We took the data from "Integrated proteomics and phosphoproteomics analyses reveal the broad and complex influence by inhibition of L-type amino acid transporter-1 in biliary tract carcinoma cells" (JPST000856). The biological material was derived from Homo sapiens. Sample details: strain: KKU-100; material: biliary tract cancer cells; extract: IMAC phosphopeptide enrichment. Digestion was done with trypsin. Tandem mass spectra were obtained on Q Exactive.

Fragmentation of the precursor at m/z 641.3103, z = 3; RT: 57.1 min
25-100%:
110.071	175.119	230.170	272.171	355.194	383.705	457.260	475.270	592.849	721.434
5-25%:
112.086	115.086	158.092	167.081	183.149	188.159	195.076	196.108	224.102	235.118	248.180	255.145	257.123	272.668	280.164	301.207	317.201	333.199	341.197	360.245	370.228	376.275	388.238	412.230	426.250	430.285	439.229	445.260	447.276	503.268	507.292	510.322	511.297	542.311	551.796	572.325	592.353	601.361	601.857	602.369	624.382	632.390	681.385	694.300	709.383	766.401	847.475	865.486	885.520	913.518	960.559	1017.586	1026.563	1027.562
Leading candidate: [TMT6plex]-ASSPHGLGS[Phospho]PLVAS[Phospho]PR (confidence 99%)
Chemical formula: C74[13C]4H131N22[15N]O29P2
Calculated mass: 1920.9063 Da
Error: +1.4 ppm
Share of listed intensity explained: 60%
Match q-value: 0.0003
Taxon: Homo sapiens
Order not shown by the fragments: L7-S14
Matched peaks: 110.071 -> imm H; 112.086 -> imm R-NH3; 158.092 -> y1-NH3+; 175.119 -> y1+; 230.170 -> intact tag; 235.118 -> int PH; 255.145 -> y2-NH3+; 272.171 -> y2+; 301.207 -> b1+; 355.194 -> b5++; 360.245 -> a2+; 370.228 -> b2-H2O+; 383.705 -> b6++; 388.238 -> b2+; 412.230 -> y4-H3PO4+; 447.276 -> a3+; 457.260 -> b3-H2O+; 475.270 -> b3+; 503.268 -> b9-H3PO4++; 511.297 -> y5-H3PO4+; 551.796 -> b10-H3PO4++; 572.325 -> b4+; 624.382 -> y6-H3PO4+; 681.385 -> a5+; 709.383 -> b5+; 721.434 -> y7-H3PO4+; 766.401 -> b6+